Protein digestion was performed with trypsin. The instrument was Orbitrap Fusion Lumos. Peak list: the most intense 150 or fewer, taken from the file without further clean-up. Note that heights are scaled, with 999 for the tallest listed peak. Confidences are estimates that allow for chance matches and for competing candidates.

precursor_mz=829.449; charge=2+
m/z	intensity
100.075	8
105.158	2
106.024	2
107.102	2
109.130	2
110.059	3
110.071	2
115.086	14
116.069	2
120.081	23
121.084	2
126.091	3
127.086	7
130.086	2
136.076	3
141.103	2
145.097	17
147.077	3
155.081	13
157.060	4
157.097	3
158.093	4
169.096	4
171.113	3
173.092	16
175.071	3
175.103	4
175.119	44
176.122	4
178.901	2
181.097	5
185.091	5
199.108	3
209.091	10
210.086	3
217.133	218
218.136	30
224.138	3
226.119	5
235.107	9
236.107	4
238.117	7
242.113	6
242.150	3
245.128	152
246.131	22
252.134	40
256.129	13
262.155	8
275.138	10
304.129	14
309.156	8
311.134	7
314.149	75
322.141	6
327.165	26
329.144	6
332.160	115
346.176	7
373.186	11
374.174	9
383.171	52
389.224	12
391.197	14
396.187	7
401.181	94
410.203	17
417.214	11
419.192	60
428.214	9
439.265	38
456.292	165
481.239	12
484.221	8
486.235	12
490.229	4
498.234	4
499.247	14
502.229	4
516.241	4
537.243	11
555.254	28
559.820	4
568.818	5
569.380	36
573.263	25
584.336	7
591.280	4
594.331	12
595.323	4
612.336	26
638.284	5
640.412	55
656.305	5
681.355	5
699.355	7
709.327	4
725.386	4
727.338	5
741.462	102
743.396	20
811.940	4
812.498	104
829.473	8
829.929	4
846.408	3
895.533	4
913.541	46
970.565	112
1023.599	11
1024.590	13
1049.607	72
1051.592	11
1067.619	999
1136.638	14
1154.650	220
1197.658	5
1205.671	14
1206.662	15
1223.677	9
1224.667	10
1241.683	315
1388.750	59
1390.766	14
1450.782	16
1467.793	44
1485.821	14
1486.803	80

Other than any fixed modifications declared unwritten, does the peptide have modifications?
Modifications to report: none.

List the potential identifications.
ATPFSSPGTATALPALR [99%]

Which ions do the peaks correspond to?
175.12,y1
456.29,y4
569.38,y5
640.41,y6
741.46,y7
812.50,y8
913.54,y9
970.57,y10
1067.62,y11
1154.65,y12
1241.68,y13
1388.75,y14
173.09,b2
417.21,b4
591.28,b6
158.09,y1-NH3
439.27,y4-NH3
895.53,y9-H2O
1049.61,y11-H2O
1136.64,y12-H2O
568.82,y12-H2O++
1223.68,y13-H2O
1224.67,y13-NH3
612.34,y13-H2O++
1467.79,y15-H2O
155.08,b2-H2O
252.13,b3-H2O
486.24,b5-H2O
573.26,b6-H2O
727.34,b8-H2O
145.10,a2
242.15,a3
141.10,internal PA-CO
147.08,internal SS-CO
157.06,internal SS-H2O
157.10,internal SP-CO
169.10,internal PA
171.11,internal TP-CO
175.07,internal SS
181.10,internal TP-H2O
185.09,internal SP
199.11,internal TP
217.13,internal PF-CO
235.11,internal FS
238.12,internal PGT-H2O
242.11,internal SPG
245.13,internal PF
256.13,internal PGT
304.13,internal FSS-H2O
314.15,internal PFS-H2O
322.14,internal FSS
327.17,internal PGTA
329.14,internal SSPG
332.16,internal PFS
346.18,internal TPF
419.19,internal PFSS
428.21,internal PGTAT
499.25,internal PGTATA
516.24,internal PFSSP
120.08,immonium F
121.08,immonium F isotope
176.12,y1 isotope
218.14,internal PF-CO isotope
246.13,internal PF isotope

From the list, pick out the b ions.
b2, b4 and b6.